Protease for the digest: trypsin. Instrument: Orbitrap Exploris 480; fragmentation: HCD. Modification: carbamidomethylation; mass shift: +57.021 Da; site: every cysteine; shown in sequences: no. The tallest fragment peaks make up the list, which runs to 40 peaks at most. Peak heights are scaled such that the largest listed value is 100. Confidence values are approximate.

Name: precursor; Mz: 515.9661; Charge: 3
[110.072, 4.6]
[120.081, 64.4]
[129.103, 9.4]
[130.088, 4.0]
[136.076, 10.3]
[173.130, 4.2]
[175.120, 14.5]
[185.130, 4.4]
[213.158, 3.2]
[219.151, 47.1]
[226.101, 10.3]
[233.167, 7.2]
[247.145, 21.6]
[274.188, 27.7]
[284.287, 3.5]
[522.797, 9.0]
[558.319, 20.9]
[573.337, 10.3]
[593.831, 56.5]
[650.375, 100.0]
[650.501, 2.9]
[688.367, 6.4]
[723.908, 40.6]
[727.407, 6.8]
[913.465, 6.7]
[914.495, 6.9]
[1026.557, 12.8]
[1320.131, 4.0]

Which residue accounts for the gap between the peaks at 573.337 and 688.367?
The difference is 115.030, which corresponds to aspartate (D), residue mass 115.027.

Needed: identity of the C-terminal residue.
Arginine, i.e. R.

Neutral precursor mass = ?
The value is 1544.876 Da, the product of (m/z − 1.00728) and 3.

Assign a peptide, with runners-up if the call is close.
VFLAASLRDGLEVR
Match confidence: confident
Could also be: none found

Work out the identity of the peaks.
{"y12++": 650.375, "imm F": 120.081, "y11++": 593.831, "a2": 219.151, "y13++": 723.908, "y2": 274.188, "b2": 247.145, "y10++": 558.319, "y1": 175.120, "y5": 573.337, "y9++": 522.797, "y6": 688.367, "int LA": 185.130}

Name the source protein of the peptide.
Titin (TTN, A0ABM5EUM0, Pogona vitticeps), residues 16755 to 16768.